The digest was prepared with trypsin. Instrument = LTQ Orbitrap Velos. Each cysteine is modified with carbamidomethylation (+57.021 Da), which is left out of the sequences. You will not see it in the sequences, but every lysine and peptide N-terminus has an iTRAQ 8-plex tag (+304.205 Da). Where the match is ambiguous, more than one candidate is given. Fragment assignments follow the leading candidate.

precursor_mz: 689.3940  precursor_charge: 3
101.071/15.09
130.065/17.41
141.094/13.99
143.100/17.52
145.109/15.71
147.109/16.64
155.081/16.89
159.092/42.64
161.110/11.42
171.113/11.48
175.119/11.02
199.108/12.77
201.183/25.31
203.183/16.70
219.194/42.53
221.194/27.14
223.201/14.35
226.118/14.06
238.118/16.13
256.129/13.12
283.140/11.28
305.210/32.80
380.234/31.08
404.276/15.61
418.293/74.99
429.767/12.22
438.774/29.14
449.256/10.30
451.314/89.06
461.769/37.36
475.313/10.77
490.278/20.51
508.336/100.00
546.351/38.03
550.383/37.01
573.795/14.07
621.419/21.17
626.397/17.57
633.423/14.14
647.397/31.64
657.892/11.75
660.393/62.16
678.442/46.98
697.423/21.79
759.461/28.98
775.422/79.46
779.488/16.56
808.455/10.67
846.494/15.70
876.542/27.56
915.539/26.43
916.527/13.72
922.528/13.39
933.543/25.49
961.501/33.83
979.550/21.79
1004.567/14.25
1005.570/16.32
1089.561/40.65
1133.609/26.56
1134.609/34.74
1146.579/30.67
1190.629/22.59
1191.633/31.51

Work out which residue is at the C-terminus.
Lysine, symbol K.

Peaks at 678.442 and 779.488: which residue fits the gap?
Gap 101.046: threonine (T), residue mass 101.048.

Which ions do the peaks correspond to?
y1+ +K: 451.31
y2+ +G: 508.34
y3+ +L: 621.42
y4+ +G: 678.44
y5+ +T: 779.49
y6+ +P: 876.54
y6++: 438.77
b1+ +L: 418.29
b2+ +G: 475.31
b3+ +A: 546.35
b4+ +N: 660.39
b5+ +V: 759.46
b6+ +S: 846.49
b8+ +SA: 1004.57
b9+ +Q(deam): 1133.61
b10+ +G: 1190.63
y6-H2O++: 429.77
y7-NH3+: 916.53
internal GP: 155.08
internal GL: 171.11
internal PT: 199.11
internal GPT-H2O: 238.12
internal GPT: 256.13
tag ion: 305.21
b8+ isotope: 1005.57
b9+ isotope: 1134.61
b10+ isotope: 1191.63

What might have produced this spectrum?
{"LGANVSSAQ(deam)GPTGLGK": "95%"}

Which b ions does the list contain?
b1, b2, b3, b4, b5, b6, b8, b9 and b10.